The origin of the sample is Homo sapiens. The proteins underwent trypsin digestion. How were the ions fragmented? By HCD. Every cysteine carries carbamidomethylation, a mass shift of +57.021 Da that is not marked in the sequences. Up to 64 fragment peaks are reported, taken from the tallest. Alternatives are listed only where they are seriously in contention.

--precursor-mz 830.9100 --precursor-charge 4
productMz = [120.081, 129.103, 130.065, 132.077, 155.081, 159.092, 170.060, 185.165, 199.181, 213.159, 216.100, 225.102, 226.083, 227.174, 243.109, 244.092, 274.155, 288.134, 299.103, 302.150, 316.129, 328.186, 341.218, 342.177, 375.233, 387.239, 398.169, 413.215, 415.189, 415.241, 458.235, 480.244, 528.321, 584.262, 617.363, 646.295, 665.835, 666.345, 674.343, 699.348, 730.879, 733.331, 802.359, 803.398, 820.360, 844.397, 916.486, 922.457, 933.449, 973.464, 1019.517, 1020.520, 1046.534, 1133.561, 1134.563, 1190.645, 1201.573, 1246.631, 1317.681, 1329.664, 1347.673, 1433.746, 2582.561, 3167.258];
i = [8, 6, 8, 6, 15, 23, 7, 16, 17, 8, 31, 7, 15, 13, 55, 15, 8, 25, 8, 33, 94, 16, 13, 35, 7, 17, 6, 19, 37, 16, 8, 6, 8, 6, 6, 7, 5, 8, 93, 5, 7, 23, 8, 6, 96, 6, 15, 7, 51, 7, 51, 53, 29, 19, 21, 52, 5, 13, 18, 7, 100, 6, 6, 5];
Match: WEVIAEDGTKEIESQGSIPGFLISSGMSSHK picked at isotope +1, probability 90%
Modified residues: none | Calculated mass: 3318.6078 Da | Bonds covered: 9 of 30 | Residues the ladder does not order: W1-E2, V3-S17, P19-F21, G26-M27, S28-K31
Assignments:
120.081  F immonium
129.103  y1-H2O
155.081  int. PG
159.092  W immonium
185.165  int. VI-CO
199.181  int. LI-CO
213.159  int. VI
216.100  y6^3
227.174  int. LI
288.134  a2
302.150  int. PGF
316.129  b2
458.235  y4
528.321  int. PGFLI
646.295  y6
665.835  y13-NH3^2
674.343  y13^2
730.879  y14^2
733.331  y7
802.359  y8-H2O
820.360  y8
933.449  y9
1046.534  y10
1329.664  y13-H2O
1347.673  y13